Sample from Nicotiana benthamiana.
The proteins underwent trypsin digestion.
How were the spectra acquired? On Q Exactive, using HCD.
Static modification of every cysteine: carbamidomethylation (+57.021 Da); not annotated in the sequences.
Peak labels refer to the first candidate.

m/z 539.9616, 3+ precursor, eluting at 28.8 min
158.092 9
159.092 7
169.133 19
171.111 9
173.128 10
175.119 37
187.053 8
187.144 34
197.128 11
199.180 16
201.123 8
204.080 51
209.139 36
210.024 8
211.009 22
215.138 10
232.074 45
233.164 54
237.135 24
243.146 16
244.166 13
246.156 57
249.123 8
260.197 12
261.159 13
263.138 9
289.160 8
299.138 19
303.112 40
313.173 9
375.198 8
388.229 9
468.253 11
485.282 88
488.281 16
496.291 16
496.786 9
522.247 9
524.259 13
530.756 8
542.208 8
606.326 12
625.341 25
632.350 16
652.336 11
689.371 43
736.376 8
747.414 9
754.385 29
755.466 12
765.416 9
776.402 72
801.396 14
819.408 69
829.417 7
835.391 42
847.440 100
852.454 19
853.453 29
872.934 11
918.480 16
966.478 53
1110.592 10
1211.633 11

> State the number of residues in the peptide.
15 amino acid residues.

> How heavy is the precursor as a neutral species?
Neutral mass = 3 × (m/z − 1.00728) = 1616.863 Da.

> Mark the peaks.
175.119 is y1 +R, 246.156 is y2 +A, 375.198 is y3 +E, 488.281 is y4 +L, 625.341 is y5 +H, 313.173 is y5++, 754.385 is y6 +E, 853.453 is y7 +V, 1110.592 is y10 +GSL, 1211.633 is y11 +T, 606.326 is y11++, 237.135 is b2 +HV, 652.336 is b7, 765.416 is b8 +L, 158.092 is y1-NH3, 736.376 is y6-H2O, 747.414 is b8-H2O, 209.139 is a2

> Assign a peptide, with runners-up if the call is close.
HVGITGSLVEHLEAR (prob. 0.99)

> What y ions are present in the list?
y1, y2, y3, y4, y5, y6, y7, y10 and y11.

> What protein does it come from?
Paladin (LOC104212211, A0A1U7VBQ5, Nicotiana sylvestris), residues 816 to 830; number of other genes with the same peptide: 3.